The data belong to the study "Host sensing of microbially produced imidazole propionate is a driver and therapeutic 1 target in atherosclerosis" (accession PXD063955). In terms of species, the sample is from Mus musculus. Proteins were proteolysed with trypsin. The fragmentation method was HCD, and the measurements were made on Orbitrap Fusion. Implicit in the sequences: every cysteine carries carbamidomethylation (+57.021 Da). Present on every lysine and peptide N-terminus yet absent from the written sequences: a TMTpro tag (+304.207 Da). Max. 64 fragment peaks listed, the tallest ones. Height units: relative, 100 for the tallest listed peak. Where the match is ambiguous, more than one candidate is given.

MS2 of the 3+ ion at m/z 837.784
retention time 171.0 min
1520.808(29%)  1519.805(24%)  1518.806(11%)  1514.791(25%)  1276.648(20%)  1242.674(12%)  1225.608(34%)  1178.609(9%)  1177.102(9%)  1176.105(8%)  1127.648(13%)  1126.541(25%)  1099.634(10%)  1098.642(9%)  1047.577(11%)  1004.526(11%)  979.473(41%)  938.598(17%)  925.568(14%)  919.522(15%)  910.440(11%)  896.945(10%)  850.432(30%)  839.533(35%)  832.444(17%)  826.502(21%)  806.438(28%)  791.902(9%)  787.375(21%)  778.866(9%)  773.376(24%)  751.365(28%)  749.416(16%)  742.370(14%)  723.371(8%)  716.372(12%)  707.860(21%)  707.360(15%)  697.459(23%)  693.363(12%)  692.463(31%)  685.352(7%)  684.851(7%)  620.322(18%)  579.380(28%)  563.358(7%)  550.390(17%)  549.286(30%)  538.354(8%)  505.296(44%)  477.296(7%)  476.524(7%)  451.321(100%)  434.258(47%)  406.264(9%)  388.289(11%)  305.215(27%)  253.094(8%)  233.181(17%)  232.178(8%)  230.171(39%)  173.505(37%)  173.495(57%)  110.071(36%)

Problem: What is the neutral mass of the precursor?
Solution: Take the m/z, subtract 1.00728, multiply what remains by 3, and you get 2510.330 Da.

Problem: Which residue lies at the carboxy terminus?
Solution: That is lysine (K).

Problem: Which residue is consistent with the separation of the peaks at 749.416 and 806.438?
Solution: Gap of 57.022 observed, consistent with residue mass 57.021 for glycine (G).

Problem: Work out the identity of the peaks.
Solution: [(451.321, "y1+ +K"), (579.380, "y2+ +Q"), (692.463, "y3+ +L"), (839.533, "y4+ +F"), (938.598, "y5+ +V"), (1098.642, "y6+ +C"), (693.363, "y15+++"), (434.258, "b1+ +E"), (505.296, "b2+ +A"), (749.416, "b4+ +PF"), (806.438, "b5+ +G"), (919.522, "b6+ +L"), (1047.577, "b7+ +Q"), (1276.648, "b9+ +ND"), (707.360, "b10++ +H"), (787.375, "b11++ +C"), (910.440, "b13++ +VF"), (778.866, "b11-NH3++"), (406.264, "a1+"), (477.296, "a2+"), (110.071, "imm. H"), (305.215, "whole tag"), (707.860, "b10++ isotope")]

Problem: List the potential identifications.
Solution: EAPFGLQNDHCVFLQK - 0.99
Another precursor seems to contribute: EDAMVEFVK, charge 2, m/z 838.47; its peaks: b2+ 549.286, y2+ 550.390, b3+ 620.322, y3+ 697.459, b4+ 751.365, y4+ 826.502, b5+ 850.432, y5+ 925.568, b6+ 979.473, b7+ 1126.541, y7+ 1127.648, b8+ 1225.608, y8+ 1242.674